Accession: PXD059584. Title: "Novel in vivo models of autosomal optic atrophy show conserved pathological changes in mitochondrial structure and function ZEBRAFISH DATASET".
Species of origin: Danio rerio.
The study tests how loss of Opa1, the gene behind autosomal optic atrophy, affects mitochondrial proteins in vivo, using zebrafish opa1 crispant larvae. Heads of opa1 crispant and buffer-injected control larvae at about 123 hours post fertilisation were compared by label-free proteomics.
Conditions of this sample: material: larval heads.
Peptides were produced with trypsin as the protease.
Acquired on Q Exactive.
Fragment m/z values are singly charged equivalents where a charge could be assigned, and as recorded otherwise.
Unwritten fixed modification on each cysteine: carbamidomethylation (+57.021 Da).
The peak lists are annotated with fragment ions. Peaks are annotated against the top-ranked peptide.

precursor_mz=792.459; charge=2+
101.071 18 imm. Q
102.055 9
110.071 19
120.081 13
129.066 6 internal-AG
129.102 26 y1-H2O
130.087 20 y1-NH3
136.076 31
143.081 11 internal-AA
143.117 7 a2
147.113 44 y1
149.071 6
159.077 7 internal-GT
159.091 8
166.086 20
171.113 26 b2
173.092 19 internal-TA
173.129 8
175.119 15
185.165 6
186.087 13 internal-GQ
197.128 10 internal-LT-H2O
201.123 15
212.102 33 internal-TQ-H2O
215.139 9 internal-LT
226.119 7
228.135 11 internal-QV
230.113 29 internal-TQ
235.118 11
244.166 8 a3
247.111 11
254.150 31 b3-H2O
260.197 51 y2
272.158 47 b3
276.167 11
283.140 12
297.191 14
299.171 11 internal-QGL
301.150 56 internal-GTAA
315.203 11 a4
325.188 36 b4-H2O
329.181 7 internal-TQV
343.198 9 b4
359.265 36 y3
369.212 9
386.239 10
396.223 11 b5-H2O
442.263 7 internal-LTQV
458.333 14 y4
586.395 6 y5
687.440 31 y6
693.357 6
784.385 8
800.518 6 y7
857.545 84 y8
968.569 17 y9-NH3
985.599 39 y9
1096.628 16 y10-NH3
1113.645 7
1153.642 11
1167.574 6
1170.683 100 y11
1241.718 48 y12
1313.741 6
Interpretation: IGTAAGQQGLTQVVLK - 99%
Formula: C69H122N20O22
Bond coverage: 13 of 15
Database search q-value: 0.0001
Protein match: Host cell factor 1a isoform X1 (hcfc1a, A0AC58GQX8)
Location: 803-818
Protein's organism: Danio rerio
Precursor neutral mass: 1582.903 Da
Residues whose order the peaks leave open: I1-G2, G6-Q7